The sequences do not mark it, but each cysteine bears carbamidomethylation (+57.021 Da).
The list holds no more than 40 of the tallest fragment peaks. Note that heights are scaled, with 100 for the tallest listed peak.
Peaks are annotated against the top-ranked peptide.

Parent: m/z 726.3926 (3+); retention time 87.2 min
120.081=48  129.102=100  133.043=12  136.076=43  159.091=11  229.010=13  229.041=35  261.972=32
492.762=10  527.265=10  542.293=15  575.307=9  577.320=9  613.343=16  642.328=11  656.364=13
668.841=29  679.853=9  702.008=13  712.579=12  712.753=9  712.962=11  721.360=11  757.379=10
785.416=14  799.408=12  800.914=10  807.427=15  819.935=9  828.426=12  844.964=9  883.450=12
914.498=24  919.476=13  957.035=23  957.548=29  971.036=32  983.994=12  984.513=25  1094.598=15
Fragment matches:
807.43,y7
1094.60,y10
984.51,b8
492.76,b8(2+)
542.29,b9(2+)
914.50,b16(2+)
971.04,b17(2+)
Proposed peptide: KNLRDIDEVSSLLRTSIMS
How sure: high
Modifications: none; Chemical formula: C91H161N27O32S; Monoisotopic mass: 2176.1522 Da; Bonds covered: 5 of 18; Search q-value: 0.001; Species: Homo sapiens; Stretches of unproven order: K1-E8, S10-L12, L13-S16, M18-S19

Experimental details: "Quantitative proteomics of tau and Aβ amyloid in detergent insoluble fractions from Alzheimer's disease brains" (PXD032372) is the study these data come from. Sampled organism(s): Homo sapiens. Peptides were generated by digestion with Lys-N. Run on Orbitrap Eclipse, fragmented with HCD.